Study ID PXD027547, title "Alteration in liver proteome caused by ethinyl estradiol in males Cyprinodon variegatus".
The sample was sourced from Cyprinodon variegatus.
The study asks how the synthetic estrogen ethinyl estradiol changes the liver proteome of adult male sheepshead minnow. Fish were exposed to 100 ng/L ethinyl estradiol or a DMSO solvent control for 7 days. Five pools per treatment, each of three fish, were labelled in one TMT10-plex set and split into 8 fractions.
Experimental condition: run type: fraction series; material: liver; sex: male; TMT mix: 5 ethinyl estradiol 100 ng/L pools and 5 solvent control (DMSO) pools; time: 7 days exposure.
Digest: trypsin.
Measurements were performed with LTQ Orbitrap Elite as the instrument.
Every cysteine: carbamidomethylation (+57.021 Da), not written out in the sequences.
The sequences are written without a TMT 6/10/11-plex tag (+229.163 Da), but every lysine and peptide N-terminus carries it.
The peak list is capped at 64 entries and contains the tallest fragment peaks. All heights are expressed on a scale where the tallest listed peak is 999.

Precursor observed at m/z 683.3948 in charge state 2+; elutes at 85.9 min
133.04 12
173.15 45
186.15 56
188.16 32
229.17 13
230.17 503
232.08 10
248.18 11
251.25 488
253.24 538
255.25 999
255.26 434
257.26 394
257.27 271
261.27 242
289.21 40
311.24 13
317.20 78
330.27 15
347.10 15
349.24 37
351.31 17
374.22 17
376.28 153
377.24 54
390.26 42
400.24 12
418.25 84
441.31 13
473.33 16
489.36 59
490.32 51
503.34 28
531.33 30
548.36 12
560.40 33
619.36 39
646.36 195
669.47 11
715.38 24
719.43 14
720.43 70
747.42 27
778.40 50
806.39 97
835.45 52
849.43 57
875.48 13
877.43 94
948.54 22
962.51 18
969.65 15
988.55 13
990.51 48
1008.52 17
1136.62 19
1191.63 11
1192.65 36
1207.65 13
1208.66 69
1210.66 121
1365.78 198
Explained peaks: y1 at 376.28; y2 at 489.36; y3 at 560.40; y4 at 720.43; y5 at 835.45; y6 at 948.54; b1 at 317.20; b2 at 418.25; b3 at 531.33; b4 at 646.36; b5 at 806.39; b6 at 877.43; b7 at 990.51; b2-18 at 400.24; a1 at 289.21; a2 at 390.26; a3 at 503.34; a5 at 778.40; a6 at 849.43; a7 at 962.51; prec at 1365.78; imm(C(cam)) at 133.04; tag ion at 230.17
Likeliest peptide: STLDCAIK
P(correct): 0.65
Not ruled out: STLDCALK (0.30)
The I/L forms fit the peaks equally well.